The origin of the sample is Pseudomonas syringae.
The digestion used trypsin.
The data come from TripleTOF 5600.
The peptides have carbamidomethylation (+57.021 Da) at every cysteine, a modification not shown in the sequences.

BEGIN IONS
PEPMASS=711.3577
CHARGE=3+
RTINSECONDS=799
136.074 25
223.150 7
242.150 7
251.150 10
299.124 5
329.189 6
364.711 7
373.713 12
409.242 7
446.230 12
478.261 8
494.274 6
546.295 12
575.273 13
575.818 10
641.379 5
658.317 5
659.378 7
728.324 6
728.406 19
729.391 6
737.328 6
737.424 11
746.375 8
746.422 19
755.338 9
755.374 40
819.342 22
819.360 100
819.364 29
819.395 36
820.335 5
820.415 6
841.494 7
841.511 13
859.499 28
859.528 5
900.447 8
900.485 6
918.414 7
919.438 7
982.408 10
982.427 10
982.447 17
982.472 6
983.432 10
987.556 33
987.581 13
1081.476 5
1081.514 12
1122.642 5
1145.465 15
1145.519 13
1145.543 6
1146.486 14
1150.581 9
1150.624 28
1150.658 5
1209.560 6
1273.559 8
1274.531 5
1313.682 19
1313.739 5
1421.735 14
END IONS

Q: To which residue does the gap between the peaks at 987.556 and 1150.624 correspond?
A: A gap of 163.068 fits tyrosine (Y), residue mass 163.063.

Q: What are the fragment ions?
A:
- Y immonium, 136.074
- b2, 251.150
- b7-H2O^2+, 364.711
- b7^2+, 373.713
- internal LPPT, 409.242
- y4, 446.230
- b5, 546.295
- y5, 575.273
- b10^2+, 575.818
- b6-H2O, 641.379
- y6-CH4SO, 658.317
- b6, 659.378
- y12-H2O^2+, 728.324
- b7-H2O, 728.406
- y12^2+, 737.328
- b7, 746.422
- y7, 819.364
- b8-H2O, 841.494
- b8, 859.499
- y8, 982.427
- y8 iso1, 983.432
- b9, 987.556
- b10, 1150.624
- y10, 1273.559
- b11, 1313.682

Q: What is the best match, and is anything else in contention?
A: HLPPTLSLQYYPM(ox)EPSSR
Reliability: confident

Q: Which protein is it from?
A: Outer membrane beta-barrel protein (YA0595_03605, A0AAW4DSW7), residues 111 to 128.

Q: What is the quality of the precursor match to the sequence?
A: The computed m/z is 711.3542; the error is therefore +4.9 ppm.